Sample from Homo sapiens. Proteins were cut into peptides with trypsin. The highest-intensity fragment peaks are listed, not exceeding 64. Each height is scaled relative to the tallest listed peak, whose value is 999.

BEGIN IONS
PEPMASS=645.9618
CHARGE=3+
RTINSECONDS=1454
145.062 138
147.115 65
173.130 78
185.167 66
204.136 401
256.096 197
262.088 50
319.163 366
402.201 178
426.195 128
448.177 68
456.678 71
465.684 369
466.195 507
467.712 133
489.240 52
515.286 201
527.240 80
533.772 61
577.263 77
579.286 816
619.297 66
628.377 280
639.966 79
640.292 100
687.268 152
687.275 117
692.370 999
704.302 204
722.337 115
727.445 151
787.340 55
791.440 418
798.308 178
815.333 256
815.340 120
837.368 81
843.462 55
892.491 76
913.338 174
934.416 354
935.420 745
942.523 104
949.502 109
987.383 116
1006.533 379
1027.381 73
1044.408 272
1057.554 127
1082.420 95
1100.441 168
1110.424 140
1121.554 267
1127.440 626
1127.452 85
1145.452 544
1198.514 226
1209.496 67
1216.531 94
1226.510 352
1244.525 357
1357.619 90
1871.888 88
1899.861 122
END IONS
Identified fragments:
692.370 → y6
579.286 → y5
1127.440 → b10-18
1145.452 → b10
466.195 → y4
791.440 → y7
204.136 → y2
1006.533 → y10
465.684 → b7(2+)
319.163 → y3
1244.525 → b11
1226.510 → b11-18
1044.408 → b9
1121.554 → y11
815.333 → b6
515.286 → y5-64
402.201 → y4-64
798.308 → b6-17
913.338 → b7-17
687.268 → b5
727.445 → y7-64
426.195 → b3
1057.554 → y11-64
987.383 → b8
949.502 → y9
640.292 → precursor-17(3+)
1216.531 → a11
1357.619 → b12
527.240 → b4
639.966 → precursor-18(3+)
892.491 → y8
1027.381 → b9-17
456.678 → b7-18(2+)
147.115 → y1
787.340 → a6
489.240 → internal-ILM(+15.99)D
262.088 → internal-TC(+57.02)
Suggested sequence: KC(+57.02)HTC(+57.02)QN(+0.98)GGTVILM(+15.99)DGK (0.99)
Modifications: carbamidomethylation on C2, carbamidomethylation on C5, deamidation on N7 and oxidation on M14 | Chemical formula: C77H130N24O28S3 | Mass error: -0.7 ppm | Protein's organism: Homo sapiens | Stretches of unproven order: K1-H3